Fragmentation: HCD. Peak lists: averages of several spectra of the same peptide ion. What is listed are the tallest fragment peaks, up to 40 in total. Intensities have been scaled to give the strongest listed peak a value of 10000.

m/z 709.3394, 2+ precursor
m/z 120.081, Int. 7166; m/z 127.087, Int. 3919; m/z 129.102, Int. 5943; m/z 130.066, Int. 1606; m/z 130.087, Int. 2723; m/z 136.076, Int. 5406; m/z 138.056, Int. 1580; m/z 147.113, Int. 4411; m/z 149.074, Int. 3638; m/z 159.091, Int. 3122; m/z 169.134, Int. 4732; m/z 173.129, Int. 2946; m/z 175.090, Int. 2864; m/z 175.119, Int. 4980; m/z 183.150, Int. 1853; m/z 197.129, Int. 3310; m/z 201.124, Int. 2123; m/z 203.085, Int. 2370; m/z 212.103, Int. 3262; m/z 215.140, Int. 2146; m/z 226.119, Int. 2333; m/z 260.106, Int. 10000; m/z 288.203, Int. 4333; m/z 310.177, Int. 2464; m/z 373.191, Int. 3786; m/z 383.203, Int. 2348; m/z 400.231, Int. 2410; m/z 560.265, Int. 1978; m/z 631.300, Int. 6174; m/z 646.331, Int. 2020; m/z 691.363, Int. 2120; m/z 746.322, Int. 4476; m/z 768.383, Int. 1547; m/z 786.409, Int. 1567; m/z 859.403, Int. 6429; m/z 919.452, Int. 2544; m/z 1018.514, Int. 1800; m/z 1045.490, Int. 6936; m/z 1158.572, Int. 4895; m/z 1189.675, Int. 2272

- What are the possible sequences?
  {"MQLWLDAC(cam)PQR": "confident, 99%"}

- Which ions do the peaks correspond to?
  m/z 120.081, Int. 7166 none; m/z 127.087, Int. 3919 none; m/z 129.102, Int. 5943 none; m/z 130.066, Int. 1606 none; m/z 130.087, Int. 2723 none; m/z 136.076, Int. 5406 none; m/z 138.056, Int. 1580 none; m/z 147.113, Int. 4411 none; m/z 149.074, Int. 3638 none; m/z 159.091, Int. 3122 immonium W; m/z 169.134, Int. 4732 none; m/z 173.129, Int. 2946 none; m/z 175.090, Int. 2864 none; m/z 175.119, Int. 4980 y1; m/z 183.150, Int. 1853 none; m/z 197.129, Int. 3310 none; m/z 201.124, Int. 2123 none; m/z 203.085, Int. 2370 none; m/z 212.103, Int. 3262 none; m/z 215.140, Int. 2146 none; m/z 226.119, Int. 2333 int. PQ; m/z 260.106, Int. 10000 b2; m/z 288.203, Int. 4333 none; m/z 310.177, Int. 2464 none; m/z 373.191, Int. 3786 b3; m/z 383.203, Int. 2348 y3-NH3; m/z 400.231, Int. 2410 y3; m/z 560.265, Int. 1978 y4; m/z 631.300, Int. 6174 y5; m/z 646.331, Int. 2020 none; m/z 691.363, Int. 2120 none; m/z 746.322, Int. 4476 y6; m/z 768.383, Int. 1547 none; m/z 786.409, Int. 1567 none; m/z 859.403, Int. 6429 y7; m/z 919.452, Int. 2544 none; m/z 1018.514, Int. 1800 none; m/z 1045.490, Int. 6936 y8; m/z 1158.572, Int. 4895 y9; m/z 1189.675, Int. 2272 none